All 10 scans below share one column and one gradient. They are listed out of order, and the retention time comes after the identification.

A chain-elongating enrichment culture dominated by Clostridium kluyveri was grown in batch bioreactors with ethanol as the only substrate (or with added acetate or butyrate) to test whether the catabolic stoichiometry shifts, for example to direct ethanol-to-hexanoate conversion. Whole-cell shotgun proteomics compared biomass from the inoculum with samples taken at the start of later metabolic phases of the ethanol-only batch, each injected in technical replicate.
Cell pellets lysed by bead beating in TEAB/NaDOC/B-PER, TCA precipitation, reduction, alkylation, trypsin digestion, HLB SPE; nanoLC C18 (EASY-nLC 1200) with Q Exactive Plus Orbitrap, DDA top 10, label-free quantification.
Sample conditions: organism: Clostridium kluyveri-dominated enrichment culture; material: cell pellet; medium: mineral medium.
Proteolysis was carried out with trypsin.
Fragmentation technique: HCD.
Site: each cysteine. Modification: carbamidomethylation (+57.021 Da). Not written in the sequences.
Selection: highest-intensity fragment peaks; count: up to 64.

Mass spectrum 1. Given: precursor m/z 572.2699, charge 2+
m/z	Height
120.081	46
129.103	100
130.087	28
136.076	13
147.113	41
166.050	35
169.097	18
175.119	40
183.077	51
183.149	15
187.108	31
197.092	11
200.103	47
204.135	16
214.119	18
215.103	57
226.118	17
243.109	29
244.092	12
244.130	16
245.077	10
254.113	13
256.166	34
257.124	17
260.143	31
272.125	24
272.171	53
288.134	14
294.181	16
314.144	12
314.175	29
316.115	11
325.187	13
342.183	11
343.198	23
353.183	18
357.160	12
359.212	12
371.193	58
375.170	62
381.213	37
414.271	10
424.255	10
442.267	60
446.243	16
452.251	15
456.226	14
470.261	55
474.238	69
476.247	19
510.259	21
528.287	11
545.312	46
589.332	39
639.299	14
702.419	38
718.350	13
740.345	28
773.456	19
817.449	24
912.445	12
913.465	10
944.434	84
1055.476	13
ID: AQGFTEESFK
Probability correct: 99%
Other candidates: -
Marked peaks:
147.113	y1
294.181	y2
381.213	y3
510.259	y4
639.299	y5
740.345	y6
944.434	y8
200.103	b2
257.124	b3
129.103	y1-H2O
130.087	y1-NH3
1055.476	y9-NH3
183.077	b2-NH3
120.081	Imm-F
RT (min): 42.7

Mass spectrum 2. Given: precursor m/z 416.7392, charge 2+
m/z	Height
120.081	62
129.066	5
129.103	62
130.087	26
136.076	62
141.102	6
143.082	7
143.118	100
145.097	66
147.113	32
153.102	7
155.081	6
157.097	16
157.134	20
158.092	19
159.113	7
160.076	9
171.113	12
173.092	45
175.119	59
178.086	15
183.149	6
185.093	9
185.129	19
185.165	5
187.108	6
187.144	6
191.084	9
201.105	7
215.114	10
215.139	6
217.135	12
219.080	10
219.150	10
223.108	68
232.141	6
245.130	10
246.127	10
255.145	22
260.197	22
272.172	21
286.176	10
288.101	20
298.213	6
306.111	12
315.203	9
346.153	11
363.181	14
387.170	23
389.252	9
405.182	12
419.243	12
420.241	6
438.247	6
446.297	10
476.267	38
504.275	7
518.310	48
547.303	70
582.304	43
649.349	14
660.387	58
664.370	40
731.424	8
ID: TALALMGR
Probability correct: 99%
Other candidates: -
Marked peaks:
175.119	y1
232.141	y2
363.181	y3
476.267	y4
547.303	y5
660.387	y6
731.424	y7
173.092	b2
286.176	b3
158.092	y1-NH3
215.114	y2-NH3
346.153	y3-NH3
155.081	b2-H2O
145.097	a2
298.213	int(LAL)
RT (min): 45.0

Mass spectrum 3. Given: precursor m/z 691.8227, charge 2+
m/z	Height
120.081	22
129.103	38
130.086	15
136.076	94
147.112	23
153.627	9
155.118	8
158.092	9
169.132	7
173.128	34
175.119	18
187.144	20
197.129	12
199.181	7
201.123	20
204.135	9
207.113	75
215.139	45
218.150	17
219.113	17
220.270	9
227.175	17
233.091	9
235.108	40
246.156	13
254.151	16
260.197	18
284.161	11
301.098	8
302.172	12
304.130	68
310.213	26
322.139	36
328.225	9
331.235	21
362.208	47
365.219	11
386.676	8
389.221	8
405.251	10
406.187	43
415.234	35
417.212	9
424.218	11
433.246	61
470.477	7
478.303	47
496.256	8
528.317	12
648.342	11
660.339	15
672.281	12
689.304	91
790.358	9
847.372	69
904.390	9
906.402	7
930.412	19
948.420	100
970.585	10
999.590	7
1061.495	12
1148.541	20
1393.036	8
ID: AYSITGTPADCAR
Probability correct: 99%
Other candidates: -
Marked peaks:
175.119	y1
246.156	y2
406.187	y3
689.304	y6
790.358	y7
847.372	y8
948.420	y9
1061.495	y10
1148.541	y11
235.108	b2
322.139	b3
158.092	y1-NH3
672.281	y6-NH3
386.676	y7-H2O^2+
930.412	y9-H2O
304.130	b3-H2O
417.212	b4-H2O
207.113	a2
173.128	int(SI-CO)
187.144	int(IT-CO)
197.129	int(IT-H2O)
201.123	int(SI)
215.139	int(IT)
284.161	int(SIT-H2O)
302.172	int(SIT)
136.076	Imm-Y
RT (min): 44.2

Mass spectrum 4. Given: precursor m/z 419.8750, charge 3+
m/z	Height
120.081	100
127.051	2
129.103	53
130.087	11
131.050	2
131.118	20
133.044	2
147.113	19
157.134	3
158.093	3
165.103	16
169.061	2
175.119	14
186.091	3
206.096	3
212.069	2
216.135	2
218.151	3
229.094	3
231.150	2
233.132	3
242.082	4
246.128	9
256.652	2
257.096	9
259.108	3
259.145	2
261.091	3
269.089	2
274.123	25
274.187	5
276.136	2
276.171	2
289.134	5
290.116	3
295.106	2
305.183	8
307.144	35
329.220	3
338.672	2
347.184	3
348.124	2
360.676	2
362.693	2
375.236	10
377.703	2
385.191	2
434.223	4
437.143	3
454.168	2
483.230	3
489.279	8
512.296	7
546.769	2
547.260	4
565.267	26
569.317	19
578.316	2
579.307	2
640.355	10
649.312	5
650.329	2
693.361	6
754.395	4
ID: FQGGNNAGHTVR
Probability correct: 99%
Other candidates: -
Marked peaks:
175.119	y1
274.187	y2
375.236	y3
512.296	y4
256.652	y4^2+
569.317	y5
640.355	y6
754.395	y7
377.703	y7^2+
276.136	b2
158.093	y1-NH3
483.230	y10-NH3^2+
546.769	y11-H2O^2+
547.260	y11-NH3^2+
259.108	b2-NH3
229.094	int(GGN)
120.081	Imm-F
RT (min): 7.6

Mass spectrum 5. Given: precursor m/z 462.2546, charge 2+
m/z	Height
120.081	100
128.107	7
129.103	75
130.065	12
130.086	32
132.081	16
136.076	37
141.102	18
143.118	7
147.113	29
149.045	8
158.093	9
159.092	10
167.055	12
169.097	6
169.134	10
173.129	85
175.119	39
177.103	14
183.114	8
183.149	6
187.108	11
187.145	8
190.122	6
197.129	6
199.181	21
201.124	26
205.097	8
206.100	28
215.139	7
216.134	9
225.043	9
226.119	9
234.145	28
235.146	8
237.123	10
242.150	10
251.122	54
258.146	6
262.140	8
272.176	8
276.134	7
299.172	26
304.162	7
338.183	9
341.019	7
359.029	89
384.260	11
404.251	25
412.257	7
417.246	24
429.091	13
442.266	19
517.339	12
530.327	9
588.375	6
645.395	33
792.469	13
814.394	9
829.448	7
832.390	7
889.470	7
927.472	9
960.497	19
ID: MFGAIGISK
Probability correct: 99%
Other candidates: -
Marked peaks:
147.113	y1
234.145	y2
404.251	y4
517.339	y5
588.375	y6
645.395	y7
792.469	y8
129.103	y1-H2O
130.086	y1-NH3
216.134	y2-H2O
251.122	a2
242.150	int(GAI)
258.146	int(GIS)
276.134	int(FGA)
299.172	int(GAIG)
120.081	Imm-F
RT (min): 59.2

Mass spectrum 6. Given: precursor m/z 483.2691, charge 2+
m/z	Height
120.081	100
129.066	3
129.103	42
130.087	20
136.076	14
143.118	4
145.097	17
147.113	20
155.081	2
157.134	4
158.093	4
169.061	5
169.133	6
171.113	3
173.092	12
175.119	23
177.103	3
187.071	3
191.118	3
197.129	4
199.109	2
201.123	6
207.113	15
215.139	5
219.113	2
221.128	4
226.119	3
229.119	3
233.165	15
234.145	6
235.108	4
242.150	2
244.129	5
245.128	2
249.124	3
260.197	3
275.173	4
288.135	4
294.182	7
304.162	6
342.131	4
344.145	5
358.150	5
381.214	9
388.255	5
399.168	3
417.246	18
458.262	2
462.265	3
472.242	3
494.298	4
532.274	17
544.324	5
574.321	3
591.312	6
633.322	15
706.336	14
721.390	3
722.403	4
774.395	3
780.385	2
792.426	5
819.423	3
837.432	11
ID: KDDILSFK
Probability correct: 99%
Other candidates: -
Marked peaks:
147.113	y1
294.182	y2
381.214	y3
494.298	y4
722.403	y6
837.432	y7
244.129	b2
472.242	b4
819.423	b7
129.103	y1-H2O
130.087	y1-NH3
226.119	b2-H2O
342.131	b3-NH3
344.145	int(DDI)
120.081	Imm-F
RT (min): 40.5

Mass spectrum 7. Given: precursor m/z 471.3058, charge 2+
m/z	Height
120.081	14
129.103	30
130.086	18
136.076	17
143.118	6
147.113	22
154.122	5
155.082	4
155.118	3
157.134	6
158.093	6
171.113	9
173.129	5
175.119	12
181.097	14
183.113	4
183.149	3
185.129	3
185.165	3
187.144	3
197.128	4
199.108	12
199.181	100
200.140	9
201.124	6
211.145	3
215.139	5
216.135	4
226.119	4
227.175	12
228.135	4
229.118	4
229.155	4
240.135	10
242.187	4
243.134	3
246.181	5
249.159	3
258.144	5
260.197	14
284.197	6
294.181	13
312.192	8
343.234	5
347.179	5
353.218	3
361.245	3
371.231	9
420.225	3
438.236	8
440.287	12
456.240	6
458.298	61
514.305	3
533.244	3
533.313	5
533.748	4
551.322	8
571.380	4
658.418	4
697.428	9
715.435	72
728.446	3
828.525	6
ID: LIGSLPTIK
Probability correct: 99%
Other candidates: -
Marked peaks:
147.113	y1
260.197	y2
361.245	y3
458.298	y4
571.380	y5
658.418	y6
715.435	y7
828.525	y8
227.175	b2
284.197	b3
371.231	b4
129.103	y1-H2O
130.086	y1-NH3
242.187	y2-H2O
343.234	y3-H2O
440.287	y4-H2O
697.428	y7-H2O
353.218	b4-H2O
199.181	a2
143.118	int(IG-CO)
171.113	int(IG)
173.129	int(SL-CO)
181.097	int(PT-H2O)
183.113	int(SL-H2O)
183.149	int(LP-CO)
187.144	int(TI-CO)
197.128	int(TI-H2O)
199.108	int(PT)
201.124	int(SL)
211.145	int(LP)
215.139	int(TI)
240.135	int(IGS-H2O)
258.144	int(IGS)
294.181	int(LPT-H2O)
312.192	int(LPT)
RT (min): 64.8

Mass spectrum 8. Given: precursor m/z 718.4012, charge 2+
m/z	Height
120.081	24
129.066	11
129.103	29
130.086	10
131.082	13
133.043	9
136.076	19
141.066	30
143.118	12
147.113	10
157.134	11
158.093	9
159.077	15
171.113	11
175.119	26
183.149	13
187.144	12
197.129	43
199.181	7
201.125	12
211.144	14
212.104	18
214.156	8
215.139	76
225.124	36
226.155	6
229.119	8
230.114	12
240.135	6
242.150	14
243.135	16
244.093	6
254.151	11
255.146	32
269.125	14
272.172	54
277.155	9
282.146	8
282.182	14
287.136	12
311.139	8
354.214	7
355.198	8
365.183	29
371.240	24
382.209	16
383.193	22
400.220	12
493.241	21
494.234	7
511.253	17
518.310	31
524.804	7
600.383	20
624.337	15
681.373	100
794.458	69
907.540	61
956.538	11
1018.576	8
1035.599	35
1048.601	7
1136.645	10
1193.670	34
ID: ELGTQLIYFVPR
Probability correct: 99%
Other candidates: -
Marked peaks:
175.119	y1
272.172	y2
371.240	y3
518.310	y4
681.373	y5
794.458	y6
907.540	y7
1035.599	y8
1136.645	y9
1193.670	y10
243.135	b2
158.093	y1-NH3
255.146	y2-NH3
354.214	y3-NH3
1018.576	y8-NH3
225.124	b2-H2O
282.146	b3-H2O
383.193	b4-H2O
511.253	b5-H2O
624.337	b6-H2O
215.139	a2
131.082	int(GT-CO)
141.066	int(GT-H2O)
143.118	int(LG-CO)
159.077	int(GT)
171.113	int(LG)
197.129	int(VP)
212.104	int(TQ-H2O)
214.156	int(QL-CO)
230.114	int(TQ)
242.150	int(QL)
269.125	int(GTQ-H2O)
277.155	int(IY)
287.136	int(GTQ)
311.139	int(YF)
400.220	int(LGTQ)
120.081	Imm-F
136.076	Imm-Y
RT (min): 105.9

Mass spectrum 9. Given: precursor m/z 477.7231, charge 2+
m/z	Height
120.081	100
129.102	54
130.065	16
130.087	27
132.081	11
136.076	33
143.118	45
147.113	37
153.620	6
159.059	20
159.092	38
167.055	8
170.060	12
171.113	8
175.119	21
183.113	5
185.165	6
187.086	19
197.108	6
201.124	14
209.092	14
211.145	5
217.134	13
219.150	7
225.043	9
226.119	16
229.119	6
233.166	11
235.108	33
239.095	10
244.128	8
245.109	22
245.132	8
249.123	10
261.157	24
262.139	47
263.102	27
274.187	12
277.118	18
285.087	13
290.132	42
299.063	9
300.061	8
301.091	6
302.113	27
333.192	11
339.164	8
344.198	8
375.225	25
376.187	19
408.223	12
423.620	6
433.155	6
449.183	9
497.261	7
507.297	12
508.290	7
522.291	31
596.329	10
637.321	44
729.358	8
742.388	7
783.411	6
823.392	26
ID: MWDFLDK
Probability correct: 99%
Other candidates: -
Marked peaks:
147.113	y1
262.139	y2
375.225	y3
522.291	y4
637.321	y5
823.392	y6
433.155	b3
129.102	y1-H2O
130.087	y1-NH3
244.128	y2-H2O
290.132	a2
376.187	int(DFL)
449.183	int(WDF)
120.081	Imm-F
159.092	Imm-W
RT (min): 92.8

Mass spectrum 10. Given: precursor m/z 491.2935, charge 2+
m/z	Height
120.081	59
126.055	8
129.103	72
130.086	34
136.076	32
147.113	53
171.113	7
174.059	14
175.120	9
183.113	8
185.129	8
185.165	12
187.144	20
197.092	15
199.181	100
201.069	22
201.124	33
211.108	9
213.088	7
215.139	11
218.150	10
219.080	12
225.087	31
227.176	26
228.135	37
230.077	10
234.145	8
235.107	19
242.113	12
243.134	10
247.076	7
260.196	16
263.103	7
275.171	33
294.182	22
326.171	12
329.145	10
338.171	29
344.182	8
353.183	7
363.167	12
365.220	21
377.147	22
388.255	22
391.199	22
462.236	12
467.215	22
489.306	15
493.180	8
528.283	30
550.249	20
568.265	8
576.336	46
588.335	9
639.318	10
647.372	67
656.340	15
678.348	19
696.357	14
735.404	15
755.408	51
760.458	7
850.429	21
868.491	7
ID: LIVQYAFK
Probability correct: 99%
Other candidates: -
Marked peaks:
147.113	y1
294.182	y2
365.220	y3
528.283	y4
656.340	y5
755.408	y6
868.491	y7
227.176	b2
129.103	y1-H2O
130.086	y1-NH3
639.318	y5-NH3
199.181	a2
363.167	int(QYA)
391.199	int(VQY)
462.236	int(VQYA)
120.081	Imm-F
136.076	Imm-Y
RT (min): 69.1